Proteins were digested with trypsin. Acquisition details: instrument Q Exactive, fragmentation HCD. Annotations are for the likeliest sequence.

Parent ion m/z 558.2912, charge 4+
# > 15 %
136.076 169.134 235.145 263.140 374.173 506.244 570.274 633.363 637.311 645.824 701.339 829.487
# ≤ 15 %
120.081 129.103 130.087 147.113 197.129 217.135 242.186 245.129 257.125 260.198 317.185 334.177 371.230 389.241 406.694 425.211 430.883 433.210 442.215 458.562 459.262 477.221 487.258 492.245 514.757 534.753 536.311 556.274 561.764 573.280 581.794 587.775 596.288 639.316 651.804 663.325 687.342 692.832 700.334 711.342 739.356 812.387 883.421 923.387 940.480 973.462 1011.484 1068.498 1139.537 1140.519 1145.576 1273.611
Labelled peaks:
  633.363 y5
  701.339 b13(2+)
  374.173 internal-PFE
  235.145 a2
  637.311 b12(2+)
  136.076 imm. Y
  829.487 y7
  169.134 internal-PV-28
  263.140 b2
  487.258 internal-PFEI
  245.129 b2-18
  260.198 y2
  692.832 b13-17(2+)
  573.280 b11(2+)
  129.103 y1-18
  536.311 y4
  147.113 y1
  317.185 y5(2+)
  389.241 y3
  371.230 y3-18
  739.356 b7
  120.081 imm. F
  334.177 b3
  663.325 internal-PHTAQQ
  1273.611 b12
  425.211 b12(3+)
  197.129 internal-PV
  257.125 internal-QQ
  973.462 b9
  130.087 y1-17
  940.480 y17-17(2+)
  242.186 y2-18
Likeliest peptide: VYAGPNHPHTAQQPVPFEIK (confidence 99%)
Modifications: none
Molecular formula: C103H152N28O28
Monoisotopic mass: 2229.1331 Da
Matched intensity: 70%
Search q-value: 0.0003
Measured neutral mass: 2229.136 Da
Stretches of unproven order: V1-Y2, G4-H7, P8-H9, T10-A11, P14-V15